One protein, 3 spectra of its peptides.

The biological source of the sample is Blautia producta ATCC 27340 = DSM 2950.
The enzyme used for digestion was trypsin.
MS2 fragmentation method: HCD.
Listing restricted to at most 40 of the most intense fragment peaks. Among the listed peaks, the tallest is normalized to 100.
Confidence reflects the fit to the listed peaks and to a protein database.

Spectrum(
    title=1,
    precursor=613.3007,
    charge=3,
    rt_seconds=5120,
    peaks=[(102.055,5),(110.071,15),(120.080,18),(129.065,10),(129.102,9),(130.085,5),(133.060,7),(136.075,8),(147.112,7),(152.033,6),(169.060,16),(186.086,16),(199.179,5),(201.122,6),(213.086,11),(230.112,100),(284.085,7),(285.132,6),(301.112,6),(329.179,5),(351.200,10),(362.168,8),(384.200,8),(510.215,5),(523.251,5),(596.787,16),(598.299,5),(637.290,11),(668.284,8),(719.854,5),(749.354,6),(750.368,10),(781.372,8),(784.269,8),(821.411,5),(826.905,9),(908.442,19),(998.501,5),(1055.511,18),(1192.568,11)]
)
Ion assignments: y1 +K = 147.112 | y3 +GF = 351.200 | y5 +GD = 523.251 | y6 +N = 637.290 | y7 +I = 750.368 | y8 +A = 821.411 | y9 +S = 908.442 | y10 +F = 1055.511 | y11 +H = 1192.568 | y11++ = 596.787 | y13++ +FV = 719.854 | y15++ +DV = 826.905 | b2 +GQ = 186.086 | b3 +D = 301.112 | y1-H2O = 129.102 | y1-NH3 = 130.085 | b2-NH3 = 169.060 | b3-NH3 = 284.085 | int. HF = 285.132 | int. DVF = 362.168 | int. FVH = 384.200 | imm H = 110.071 | imm F = 120.080
Match: GQDVFVHFSAINGDGFK
Confidence in the match: 0.99

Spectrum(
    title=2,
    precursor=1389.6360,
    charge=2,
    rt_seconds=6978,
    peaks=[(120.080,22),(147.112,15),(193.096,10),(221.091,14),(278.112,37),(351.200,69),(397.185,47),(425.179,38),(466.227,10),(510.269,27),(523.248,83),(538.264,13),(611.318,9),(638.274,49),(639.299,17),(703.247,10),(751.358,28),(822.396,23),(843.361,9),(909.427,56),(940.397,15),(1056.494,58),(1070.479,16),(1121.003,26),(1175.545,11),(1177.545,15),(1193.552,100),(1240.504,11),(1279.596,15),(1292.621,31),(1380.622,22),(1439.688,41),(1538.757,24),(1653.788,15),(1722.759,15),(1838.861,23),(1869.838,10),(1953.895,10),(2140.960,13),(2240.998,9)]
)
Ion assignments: y1 +K = 147.112 | y3 +GF = 351.200 | y4 +D = 466.227 | y5 +G = 523.248 | y6 +N[+0.9840] = 638.274 | y7 +I = 751.358 | y8 +A = 822.396 | y9 +S = 909.427 | y10 +F = 1056.494 | y11 +H = 1193.552 | y12 +V = 1292.621 | y13 +F = 1439.688 | y14 +V = 1538.757 | y15 +D = 1653.788 | y17 +GQ = 1838.861 | y18 +D = 1953.895 | y20++ +GE = 1070.479 | y21 +T = 2240.998 | y21++ = 1121.003 | y22++ +I = 1177.545 | y24++ +GF = 1279.596 | b2 +GY = 221.091 | b3 +G = 278.112 | b4 +F = 425.179 | b5 +I = 538.264 | b9 = 940.397 | b12 +GQD = 1240.504 | b16 = 1722.759 | b17 +F = 1869.838 | y11-H2O = 1175.545 | a2 = 193.096 | a4 = 397.185 | a5 = 510.269 | precursor-H2O++ = 1380.622 | imm F = 120.080
Match: GYGFITGEDGQDVFVHFSAIN[+0.9840]GDGFK
Confidence in the match: 0.99

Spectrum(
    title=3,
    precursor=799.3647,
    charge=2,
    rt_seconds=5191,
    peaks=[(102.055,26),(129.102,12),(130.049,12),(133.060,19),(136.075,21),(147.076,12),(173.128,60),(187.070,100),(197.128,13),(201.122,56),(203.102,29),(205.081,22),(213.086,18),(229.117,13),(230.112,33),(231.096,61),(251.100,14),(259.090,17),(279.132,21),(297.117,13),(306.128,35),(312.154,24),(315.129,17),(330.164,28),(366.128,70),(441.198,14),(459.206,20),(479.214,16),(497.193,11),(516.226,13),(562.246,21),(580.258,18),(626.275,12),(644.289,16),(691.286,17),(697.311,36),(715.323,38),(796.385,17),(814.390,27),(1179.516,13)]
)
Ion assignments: y2 +EG = 205.081 | y3 +T = 306.128 | b2 +SL = 201.122 | b3 +E = 330.164 | b4 +E = 459.206 | b5 +G = 516.226 | b6 +Q = 644.289 | b7 +A = 715.323 | b8 +V = 814.390 | b11 +SYD = 1179.516 | y2-H2O = 187.070 | b3-H2O = 312.154 | b4-H2O = 441.198 | b6-H2O = 626.275 | b8-H2O = 796.385 | a2 = 173.128 | int. TE-CO = 203.102 | int. TE-H2O = 213.086 | int. DL = 229.117 | int. TE = 231.096 | int. SY = 251.100 | int. EE = 259.090 | int. EGQ-H2O = 297.117 | int. EGQ = 315.129 | int. SYD = 366.128 | int. SYDL = 479.214 | imm E = 102.055 | imm Y = 136.075
Match: SLEEGQAVSYDLTEG
Confidence in the match: 0.99

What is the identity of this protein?
Cold-shock protein (GXM18_07700, A0ABX6J5K1).

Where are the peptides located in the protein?
GYGFITGEDGQDVFVHFSAINGDGFK (14-39), GQDVFVHFSAINGDGFK (23-39), SLEEGQAVSYDLTEG (40-54).

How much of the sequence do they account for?
41 of 66 residues covered (62%).